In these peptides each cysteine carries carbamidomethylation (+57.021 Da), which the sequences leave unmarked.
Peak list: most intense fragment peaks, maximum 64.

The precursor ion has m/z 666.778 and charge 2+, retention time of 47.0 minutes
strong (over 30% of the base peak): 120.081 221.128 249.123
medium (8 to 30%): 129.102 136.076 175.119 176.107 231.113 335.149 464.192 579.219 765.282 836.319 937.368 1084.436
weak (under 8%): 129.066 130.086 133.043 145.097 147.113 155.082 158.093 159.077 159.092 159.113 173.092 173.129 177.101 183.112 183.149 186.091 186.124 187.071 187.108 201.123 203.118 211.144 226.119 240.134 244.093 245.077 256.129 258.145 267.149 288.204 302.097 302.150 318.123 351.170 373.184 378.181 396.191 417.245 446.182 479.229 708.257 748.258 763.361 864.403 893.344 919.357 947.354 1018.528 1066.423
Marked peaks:
* 175.119 = y1 +R
* 335.149 = y2 +C
* 464.192 = y3 +E
* 579.219 = y4 +D
* 708.257 = y5 +E
* 765.282 = y6 +G
* 836.319 = y7 +A
* 937.368 = y8 +T
* 1084.436 = y9 +F
* 249.123 = b2 +TF
* 396.191 = b3 +F
* 158.093 = y1-17
* 318.123 = y2-17
* 446.182 = y3-18
* 748.258 = y6-17
* 919.357 = y8-18
* 1066.423 = y9-18
* 231.113 = b2-18
* 378.181 = b3-18
* 479.229 = b4-18
* 221.128 = a2
* 129.066 = AG internal
* 145.097 = TA-28 internal
* 155.082 = TA-18 internal
* 159.077 = GE-28 internal
* 173.092 = TA internal
* 187.071 = GE internal
* 245.077 = ED internal
* 302.097 = GED internal
* 120.081 = Imm-F
* 133.043 = Imm-C(cam)
Hits:
* TFFTAGEDECR, probability 99%
Modified residues: only the fixed ones
Formula: C56H81N15O21S
Monoisotopic mass: 1331.5452 Da
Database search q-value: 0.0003
Source protein: Ribosome-binding ATPase YchF (ychF, Q73QY8)
Observed mass: 1331.541 Da

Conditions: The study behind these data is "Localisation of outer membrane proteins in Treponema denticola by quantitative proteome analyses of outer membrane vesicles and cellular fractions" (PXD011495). The specimen is from Treponema denticola ATCC 35405. Conditions of this sample: strain: ATCC 35405. Proteins were digested with trypsin. Spectra were acquired on Q Exactive.